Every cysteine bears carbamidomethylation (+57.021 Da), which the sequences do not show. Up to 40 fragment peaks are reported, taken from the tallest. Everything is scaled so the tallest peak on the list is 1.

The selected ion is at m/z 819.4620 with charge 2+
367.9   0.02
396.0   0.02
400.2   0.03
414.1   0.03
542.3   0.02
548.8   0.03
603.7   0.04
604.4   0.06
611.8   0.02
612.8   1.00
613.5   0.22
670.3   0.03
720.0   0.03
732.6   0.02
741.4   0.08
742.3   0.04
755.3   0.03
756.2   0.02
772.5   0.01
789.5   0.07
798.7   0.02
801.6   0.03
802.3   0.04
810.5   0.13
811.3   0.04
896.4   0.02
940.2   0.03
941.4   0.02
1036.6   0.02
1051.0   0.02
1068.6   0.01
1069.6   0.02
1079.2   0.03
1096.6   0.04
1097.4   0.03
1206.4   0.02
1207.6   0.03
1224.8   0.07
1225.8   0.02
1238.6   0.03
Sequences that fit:
  KAVDKPAGEVSRPQR, probability 0.99
Calculated mass: 1636.9009 Da; Intensity explained: 64%; Bonds covered: 7 of 14; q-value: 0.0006; Precursor neutral mass: 1636.909 Da; Residues whose order the peaks leave open: P6-E9, V10-R12, P13-R15
Peaks accounted for:
m/z 396.0: b4-H2O
m/z 400.2: y3
m/z 414.1: b4
m/z 548.8: y10²⁺
m/z 612.8: y11²⁺
m/z 670.3: y12²⁺
m/z 720.0: y13²⁺
m/z 755.3: y14²⁺
m/z 810.5: p-H2O²⁺
m/z 896.4: b9
m/z 1096.6: y10
m/z 1097.4: y10+i
m/z 1207.6: y11-NH3
m/z 1224.8: y11
m/z 1225.8: y11+i
m/z 1238.6: b12

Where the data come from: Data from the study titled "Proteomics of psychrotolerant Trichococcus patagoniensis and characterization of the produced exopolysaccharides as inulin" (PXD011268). The biological material was derived from Trichococcus patagoniensis. The study examines cold adaptation in the psychrotolerant bacterium Trichococcus patagoniensis, which grows best at 30 °C but can grow below 0 °C and produces exopolysaccharide in the cold. Proteomes of cells grown at 0 °C and 30 °C were compared in quadruplicate cultures. Each sample was split into 4 gel slices, and the exopolysaccharide was characterised. Proteolytic enzyme: trypsin. Precursors were fragmented using CID; instrument: LTQ Orbitrap. The fragment scans are low resolution (about ±0.5 m/z).